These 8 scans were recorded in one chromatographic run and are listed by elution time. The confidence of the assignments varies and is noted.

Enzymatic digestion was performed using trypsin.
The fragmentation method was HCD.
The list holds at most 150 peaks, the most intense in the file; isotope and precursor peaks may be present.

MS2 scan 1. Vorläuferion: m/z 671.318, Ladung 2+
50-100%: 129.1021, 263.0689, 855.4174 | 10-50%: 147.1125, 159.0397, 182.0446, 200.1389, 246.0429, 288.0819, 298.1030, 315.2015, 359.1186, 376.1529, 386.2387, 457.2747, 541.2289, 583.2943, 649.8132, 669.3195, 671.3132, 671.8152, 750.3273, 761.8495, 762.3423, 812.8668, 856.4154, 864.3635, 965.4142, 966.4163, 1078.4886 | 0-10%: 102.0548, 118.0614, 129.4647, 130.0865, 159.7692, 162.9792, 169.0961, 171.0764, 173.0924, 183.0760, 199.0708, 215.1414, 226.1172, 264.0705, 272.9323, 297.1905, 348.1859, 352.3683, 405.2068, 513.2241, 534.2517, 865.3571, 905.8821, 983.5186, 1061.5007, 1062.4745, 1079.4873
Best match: (carb)-DEAKPADDAAPAK
Estimated confidence: highly likely
Calculated mass: 1340.6208 Da
Observed mass: 1340.621 Da
Order not fixed by the main ion series: P5-D8, P11-A12
Peak labels:
- 129.1021: y1-H2O
- 855.4174: y9
- 315.2015: y3
- 671.3132: precursor²⁺
- 288.0819: b2
- 200.1389: y2-H2O
- 856.4154: y9 M+1
- 147.1125: y1
- 359.1186: b3
- 457.2747: y5
- 671.8152: precursor²⁺ M+1
- 159.0397: b1
- 669.3195: y7-H2O
- 386.2387: y4
- 583.2943: y12-H2O²⁺
- 983.5186: y10
- 102.0548: immonium E
- 130.0865: y1-NH3
- 297.1905: y3-H2O

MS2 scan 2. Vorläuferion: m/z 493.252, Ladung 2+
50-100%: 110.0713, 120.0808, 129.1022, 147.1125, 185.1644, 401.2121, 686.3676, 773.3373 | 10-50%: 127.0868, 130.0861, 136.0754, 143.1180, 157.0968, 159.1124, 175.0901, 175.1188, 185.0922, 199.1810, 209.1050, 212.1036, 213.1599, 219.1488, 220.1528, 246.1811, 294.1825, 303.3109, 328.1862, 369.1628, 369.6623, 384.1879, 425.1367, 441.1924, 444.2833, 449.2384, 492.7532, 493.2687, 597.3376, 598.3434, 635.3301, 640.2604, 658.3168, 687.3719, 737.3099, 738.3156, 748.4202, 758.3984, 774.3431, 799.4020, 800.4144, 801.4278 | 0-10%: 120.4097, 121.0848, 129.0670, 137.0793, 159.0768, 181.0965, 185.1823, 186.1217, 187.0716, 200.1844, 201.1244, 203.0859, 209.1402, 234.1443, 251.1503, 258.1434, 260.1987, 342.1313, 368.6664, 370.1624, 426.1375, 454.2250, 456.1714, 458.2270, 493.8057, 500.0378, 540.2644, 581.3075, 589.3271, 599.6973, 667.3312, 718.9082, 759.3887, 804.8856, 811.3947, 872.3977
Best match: LVDAADPER
Estimated confidence: almost certain
Calculated mass: 984.4876 Da
Observed mass: 984.489 Da
Cleavage: one end was not made by the enzyme
Order not fixed by the main ion series: A4-D6, P7-E8
Peak labels:
- 401.2121: y3
- 185.1644: a2
- 773.3373: y7
- 175.1188: y1
- 658.3168: y6
- 213.1599: b2
- 774.3431: y7 M+1
- 384.1879: y3-NH3
- 328.1862: b3
- 811.3947: b8
- 342.1313: internal DPE
- 872.3977: y8

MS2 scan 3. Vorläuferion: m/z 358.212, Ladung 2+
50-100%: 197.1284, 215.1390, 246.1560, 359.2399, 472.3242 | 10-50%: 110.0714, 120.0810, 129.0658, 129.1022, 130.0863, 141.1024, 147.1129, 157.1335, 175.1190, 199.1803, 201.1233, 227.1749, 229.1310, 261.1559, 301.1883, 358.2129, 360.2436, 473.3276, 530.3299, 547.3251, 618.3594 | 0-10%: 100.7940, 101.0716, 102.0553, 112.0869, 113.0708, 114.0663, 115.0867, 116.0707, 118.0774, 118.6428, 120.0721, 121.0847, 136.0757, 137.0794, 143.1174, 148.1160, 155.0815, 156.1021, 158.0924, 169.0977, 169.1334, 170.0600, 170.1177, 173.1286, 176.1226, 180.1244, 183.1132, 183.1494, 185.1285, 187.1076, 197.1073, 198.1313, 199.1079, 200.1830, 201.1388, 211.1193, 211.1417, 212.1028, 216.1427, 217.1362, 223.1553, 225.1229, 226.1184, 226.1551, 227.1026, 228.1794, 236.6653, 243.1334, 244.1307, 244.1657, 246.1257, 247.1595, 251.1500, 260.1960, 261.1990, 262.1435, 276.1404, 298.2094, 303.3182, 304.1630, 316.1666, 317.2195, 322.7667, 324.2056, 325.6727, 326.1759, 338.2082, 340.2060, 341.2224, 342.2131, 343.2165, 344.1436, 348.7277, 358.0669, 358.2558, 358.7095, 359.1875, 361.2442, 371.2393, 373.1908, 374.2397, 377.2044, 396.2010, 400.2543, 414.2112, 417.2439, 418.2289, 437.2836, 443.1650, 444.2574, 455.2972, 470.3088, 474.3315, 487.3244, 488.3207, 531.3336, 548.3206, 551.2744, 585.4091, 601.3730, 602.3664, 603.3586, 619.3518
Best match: PAFVGPK
Estimated confidence: highly likely
Calculated mass: 714.4065 Da
Observed mass: 714.409 Da
Cleavage: one end was not made by the enzyme
Order not fixed by the main ion series: none
Peak labels:
- 618.3594: y6
- 129.1022: y1-H2O
- 147.1129: y1
- 120.0810: immonium F
- 358.2129: precursor²⁺
- 130.0863: y1-NH3
- 141.1024: a2
- 301.1883: y3
- 547.3251: y5
- 169.0977: b2
- 244.1657: y2
- 400.2543: y4
- 226.1551: y2-H2O
- 316.1666: b3
- 148.1160: y1 M+1
- 121.0847: immonium F M+1

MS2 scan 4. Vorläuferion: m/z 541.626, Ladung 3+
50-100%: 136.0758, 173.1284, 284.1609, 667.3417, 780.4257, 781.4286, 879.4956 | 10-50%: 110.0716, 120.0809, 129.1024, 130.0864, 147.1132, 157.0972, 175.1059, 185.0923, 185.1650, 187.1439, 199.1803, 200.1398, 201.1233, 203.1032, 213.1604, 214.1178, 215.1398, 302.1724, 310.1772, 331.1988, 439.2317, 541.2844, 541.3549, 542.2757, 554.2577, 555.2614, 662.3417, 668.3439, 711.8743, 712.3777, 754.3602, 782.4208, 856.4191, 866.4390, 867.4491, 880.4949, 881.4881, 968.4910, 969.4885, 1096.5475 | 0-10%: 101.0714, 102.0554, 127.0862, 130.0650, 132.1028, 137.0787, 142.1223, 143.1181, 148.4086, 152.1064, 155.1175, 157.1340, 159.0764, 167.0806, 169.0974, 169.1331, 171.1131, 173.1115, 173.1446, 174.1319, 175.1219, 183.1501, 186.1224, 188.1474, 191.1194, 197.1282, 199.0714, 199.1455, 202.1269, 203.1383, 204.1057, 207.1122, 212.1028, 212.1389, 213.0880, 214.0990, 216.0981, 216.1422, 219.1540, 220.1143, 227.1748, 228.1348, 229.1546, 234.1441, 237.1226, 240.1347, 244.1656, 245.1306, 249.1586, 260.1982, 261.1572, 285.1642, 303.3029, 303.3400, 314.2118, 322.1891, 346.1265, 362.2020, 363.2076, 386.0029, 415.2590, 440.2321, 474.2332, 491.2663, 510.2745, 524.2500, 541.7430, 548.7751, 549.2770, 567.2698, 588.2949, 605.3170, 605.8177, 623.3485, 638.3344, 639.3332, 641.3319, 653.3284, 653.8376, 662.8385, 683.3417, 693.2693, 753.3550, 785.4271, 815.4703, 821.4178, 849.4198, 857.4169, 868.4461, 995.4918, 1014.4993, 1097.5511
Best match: SLVNLTEDKDVVYK
Estimated confidence: almost certain
Calculated mass: 1621.8563 Da
Observed mass: 1621.856 Da
Cleavage: one end was not made by the enzyme
Order not fixed by the main ion series: S1-L2, E7-K9, D10-V12
Peak labels:
- 173.1284: a2
- 136.0758: immonium Y
- 130.0864: y1-NH3
- 201.1233: b2
- 147.1132: y1
- 129.1024: y1-H2O
- 310.1772: y2
- 712.3777: y12²⁺ M+1
- 711.8743: y12²⁺
- 662.3417: y11²⁺
- 1096.5475: y9
- 1097.5511: y9 M+1
- 653.8376: y11-NH3²⁺
- 995.4918: y8
- 174.1319: a2 M+1
- 549.2770: b10-H2O²⁺
- 102.0554: immonium E
- 548.7751: y9²⁺
- 202.1269: b2 M+1
- 605.3170: y10²⁺
- 605.8177: y10²⁺ M+1
- 662.8385: y11²⁺ M+1
- 849.4198: y7-NH3
- 653.3284: y11-H2O²⁺
- 623.3485: y5
- 137.0787: immonium Y M+1

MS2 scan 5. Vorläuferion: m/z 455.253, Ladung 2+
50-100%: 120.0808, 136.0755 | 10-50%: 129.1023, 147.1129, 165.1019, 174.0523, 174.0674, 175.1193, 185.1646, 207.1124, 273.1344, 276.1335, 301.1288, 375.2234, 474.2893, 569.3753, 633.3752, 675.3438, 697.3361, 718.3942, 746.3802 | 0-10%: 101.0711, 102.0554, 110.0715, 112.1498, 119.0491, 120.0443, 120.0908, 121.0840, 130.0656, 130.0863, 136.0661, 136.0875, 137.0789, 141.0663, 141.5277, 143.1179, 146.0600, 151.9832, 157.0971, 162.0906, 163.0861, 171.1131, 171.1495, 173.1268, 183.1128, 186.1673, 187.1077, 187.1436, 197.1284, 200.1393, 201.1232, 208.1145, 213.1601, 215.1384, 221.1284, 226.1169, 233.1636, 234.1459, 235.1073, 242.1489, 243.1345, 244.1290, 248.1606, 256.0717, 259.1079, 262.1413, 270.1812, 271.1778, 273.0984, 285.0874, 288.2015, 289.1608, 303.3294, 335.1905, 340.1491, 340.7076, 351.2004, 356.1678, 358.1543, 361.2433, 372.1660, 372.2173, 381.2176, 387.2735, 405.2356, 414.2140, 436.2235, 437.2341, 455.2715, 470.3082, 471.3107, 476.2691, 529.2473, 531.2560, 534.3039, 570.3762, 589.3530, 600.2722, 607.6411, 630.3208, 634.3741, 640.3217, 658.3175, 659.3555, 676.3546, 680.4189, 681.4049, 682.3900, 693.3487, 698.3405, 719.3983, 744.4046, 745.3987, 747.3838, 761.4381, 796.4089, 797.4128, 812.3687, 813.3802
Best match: LVGGFFNR
Estimated confidence: more likely than not
Observed mass: 908.491 Da
Peak labels:
- 120.0808: immonium F
- 697.3361: y6
- 185.1646: a2
- 175.1193: y1
- 698.3405: y6 M+1
- 796.4089: y7
- 121.0840: immonium F M+1
- 213.1601: b2
- 640.3217: y5
- 797.4128: y7 M+1
- 436.2235: y3
- 270.1812: b3
- 186.1673: a2 M+1
- 289.1608: y2

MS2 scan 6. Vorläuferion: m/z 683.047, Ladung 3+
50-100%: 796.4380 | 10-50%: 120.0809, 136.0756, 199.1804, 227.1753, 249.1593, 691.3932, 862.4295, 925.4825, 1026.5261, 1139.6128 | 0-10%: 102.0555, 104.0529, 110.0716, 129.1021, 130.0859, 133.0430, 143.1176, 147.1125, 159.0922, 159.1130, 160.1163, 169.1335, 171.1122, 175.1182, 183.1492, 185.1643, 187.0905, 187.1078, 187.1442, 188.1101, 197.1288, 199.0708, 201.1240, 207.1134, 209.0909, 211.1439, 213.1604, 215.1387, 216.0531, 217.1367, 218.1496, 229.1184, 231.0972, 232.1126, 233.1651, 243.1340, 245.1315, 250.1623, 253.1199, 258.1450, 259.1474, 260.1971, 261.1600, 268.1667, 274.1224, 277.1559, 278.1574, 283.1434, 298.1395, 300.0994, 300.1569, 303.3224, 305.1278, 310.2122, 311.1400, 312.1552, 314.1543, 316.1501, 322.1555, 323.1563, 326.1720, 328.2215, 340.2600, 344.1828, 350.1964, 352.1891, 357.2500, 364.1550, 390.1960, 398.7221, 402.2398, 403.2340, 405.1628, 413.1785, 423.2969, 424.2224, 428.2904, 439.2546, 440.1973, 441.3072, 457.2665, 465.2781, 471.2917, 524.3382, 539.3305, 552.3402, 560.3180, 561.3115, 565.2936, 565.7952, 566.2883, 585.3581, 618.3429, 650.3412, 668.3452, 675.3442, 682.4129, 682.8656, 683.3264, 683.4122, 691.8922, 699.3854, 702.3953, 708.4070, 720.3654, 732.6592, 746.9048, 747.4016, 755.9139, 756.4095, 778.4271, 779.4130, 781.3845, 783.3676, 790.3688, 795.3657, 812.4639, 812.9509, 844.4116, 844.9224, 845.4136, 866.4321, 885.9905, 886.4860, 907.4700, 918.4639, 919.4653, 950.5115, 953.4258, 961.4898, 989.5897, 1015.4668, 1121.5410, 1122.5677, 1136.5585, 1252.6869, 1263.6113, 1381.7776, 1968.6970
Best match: LYFIEPTGHYLKPLDLK
Estimated confidence: highly likely
Calculated mass: 2046.1190 Da
Observed mass: 2046.119 Da
Cleavage: one end was not made by the enzyme
Order not fixed by the main ion series: L1-Y2, P6-K12, P13-D15
Peak labels:
- 136.0756: immonium Y
- 249.1593: a2
- 120.0809: immonium F
- 691.3932: y12²⁺
- 277.1559: b2
- 691.8922: y12²⁺ M+1
- 129.1021: y1-H2O
- 260.1971: y2
- 885.9905: y15²⁺
- 147.1125: y1
- 746.9048: y13-H2O²⁺
- 886.4860: y15²⁺ M+1
- 585.3581: y5
- 747.4016: y13-H2O²⁺ M+1
- 130.0859: y1-NH3
- 755.9139: y13²⁺
- 110.0716: immonium H
- 1381.7776: y12
- 102.0555: immonium E
- 424.2224: b3
- 812.4639: y14²⁺
- 250.1623: a2 M+1
- 756.4095: y13²⁺ M+1
- 278.1574: b2 M+1

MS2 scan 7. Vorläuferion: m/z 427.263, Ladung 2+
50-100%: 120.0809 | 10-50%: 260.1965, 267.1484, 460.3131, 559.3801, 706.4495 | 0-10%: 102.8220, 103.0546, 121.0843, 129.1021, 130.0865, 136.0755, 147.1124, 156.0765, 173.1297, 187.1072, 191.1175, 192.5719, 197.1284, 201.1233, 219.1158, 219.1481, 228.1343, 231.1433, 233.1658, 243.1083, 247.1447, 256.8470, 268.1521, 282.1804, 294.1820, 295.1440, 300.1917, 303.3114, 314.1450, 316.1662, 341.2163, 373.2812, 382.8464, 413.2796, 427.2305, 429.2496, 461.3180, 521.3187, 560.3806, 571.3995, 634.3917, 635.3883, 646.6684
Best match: FFVSLLK
Estimated confidence: almost certain
Calculated mass: 852.5109 Da
Observed mass: 852.511 Da
Cleavage: one end was not made by the enzyme
Order not fixed by the main ion series: none
Peak labels:
- 120.0809: immonium F
- 267.1484: a2
- 559.3801: y5
- 706.4495: y6
- 260.1965: y2
- 460.3131: y4
- 282.1804: internal VSL-H2O
- 147.1124: y1
- 129.1021: y1-H2O
- 300.1917: internal VSL
- 295.1440: b2
- 130.0865: y1-NH3
- 373.2812: y3
- 201.1233: internal SL
- 560.3806: y5 M+1
- 121.0843: immonium F M+1
- 247.1447: internal FV
- 219.1481: internal FV-CO
- 268.1521: a2 M+1
- 461.3180: y4 M+1
- 173.1297: internal SL-CO
- 187.1072: internal VS

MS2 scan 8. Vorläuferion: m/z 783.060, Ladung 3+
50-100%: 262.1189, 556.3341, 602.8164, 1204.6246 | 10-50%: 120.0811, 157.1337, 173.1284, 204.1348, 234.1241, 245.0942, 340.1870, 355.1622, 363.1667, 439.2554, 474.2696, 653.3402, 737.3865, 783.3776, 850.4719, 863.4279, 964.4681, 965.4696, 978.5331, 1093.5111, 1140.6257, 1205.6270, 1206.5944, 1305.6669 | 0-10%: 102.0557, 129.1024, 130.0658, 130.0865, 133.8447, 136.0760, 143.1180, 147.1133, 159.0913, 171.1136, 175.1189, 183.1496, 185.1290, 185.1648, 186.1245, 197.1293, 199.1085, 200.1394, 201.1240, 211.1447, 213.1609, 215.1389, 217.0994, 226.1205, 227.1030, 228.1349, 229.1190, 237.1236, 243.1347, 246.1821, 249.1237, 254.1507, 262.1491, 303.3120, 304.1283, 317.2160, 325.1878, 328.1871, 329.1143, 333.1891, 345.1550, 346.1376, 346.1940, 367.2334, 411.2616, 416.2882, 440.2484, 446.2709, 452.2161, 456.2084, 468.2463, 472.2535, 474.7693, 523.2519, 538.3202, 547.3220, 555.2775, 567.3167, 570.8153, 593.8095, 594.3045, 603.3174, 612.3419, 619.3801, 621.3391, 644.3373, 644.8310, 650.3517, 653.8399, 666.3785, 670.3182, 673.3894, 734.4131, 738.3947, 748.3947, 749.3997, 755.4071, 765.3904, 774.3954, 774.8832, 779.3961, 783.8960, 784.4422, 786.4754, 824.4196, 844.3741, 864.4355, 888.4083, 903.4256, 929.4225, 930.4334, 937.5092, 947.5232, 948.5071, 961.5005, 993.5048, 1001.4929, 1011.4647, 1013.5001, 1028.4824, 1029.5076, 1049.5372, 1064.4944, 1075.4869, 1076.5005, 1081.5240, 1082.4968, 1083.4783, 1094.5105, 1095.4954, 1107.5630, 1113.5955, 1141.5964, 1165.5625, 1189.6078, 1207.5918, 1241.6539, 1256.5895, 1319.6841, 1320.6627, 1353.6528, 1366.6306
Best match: AIDETIDNGVILETDSNTIASR
Estimated confidence: highly likely
Calculated mass: 2346.1551 Da
Observed mass: 2346.158 Da
Cleavage: one end was not made by the enzyme
Order not fixed by the main ion series: A1-I2, D3-G9, S16-N17
Peak labels:
- 964.4681: y9
- 863.4279: y8
- 1093.5111: y10
- 965.4696: y9 M+1
- 157.1337: a2
- 1206.5944: y11
- 748.3947: y7
- 1094.5105: y10 M+1
- 333.1891: y3
- 644.3373: y6-NH3
- 185.1290: b2
- 1207.5918: y11 M+1
- 864.4355: y8 M+1
- 175.1189: y1
- 102.0557: immonium E
- 1319.6841: y12
- 929.4225: b9
- 749.3997: y7 M+1
- 1028.4824: b10
- 1011.4647: b10-NH3
- 930.4334: b9 M+1
- 446.2709: y4
- 262.1491: y2
- 547.3220: y5